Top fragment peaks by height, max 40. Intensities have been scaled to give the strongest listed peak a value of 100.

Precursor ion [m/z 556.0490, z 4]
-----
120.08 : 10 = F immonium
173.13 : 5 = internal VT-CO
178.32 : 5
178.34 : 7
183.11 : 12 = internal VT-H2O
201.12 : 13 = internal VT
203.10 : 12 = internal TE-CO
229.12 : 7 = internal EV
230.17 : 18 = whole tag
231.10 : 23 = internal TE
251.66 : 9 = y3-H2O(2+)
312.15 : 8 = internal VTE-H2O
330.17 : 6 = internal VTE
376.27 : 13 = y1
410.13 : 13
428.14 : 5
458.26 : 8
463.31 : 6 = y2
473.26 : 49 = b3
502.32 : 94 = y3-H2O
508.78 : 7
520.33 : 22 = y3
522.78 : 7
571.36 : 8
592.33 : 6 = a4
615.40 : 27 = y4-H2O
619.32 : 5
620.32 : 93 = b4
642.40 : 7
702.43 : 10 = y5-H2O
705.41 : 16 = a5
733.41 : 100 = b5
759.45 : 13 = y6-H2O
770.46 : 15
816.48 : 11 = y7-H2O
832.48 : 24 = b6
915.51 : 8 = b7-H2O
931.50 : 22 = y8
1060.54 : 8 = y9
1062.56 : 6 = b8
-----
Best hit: (tmt)-GADFLVTEVEN(-nh3)GGSLGSK(tmt)
Probability: 70%
Measured neutral mass: 2220.167 Da

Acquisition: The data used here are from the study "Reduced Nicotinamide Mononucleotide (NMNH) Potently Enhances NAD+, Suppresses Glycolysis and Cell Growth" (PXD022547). The material is from Homo sapiens. Recorded for this sample: material: cultured cells. Enzymatic digestion was performed using trypsin. The peptide ions were fragmented by HCD; the mass spectrometer was Orbitrap Fusion Lumos.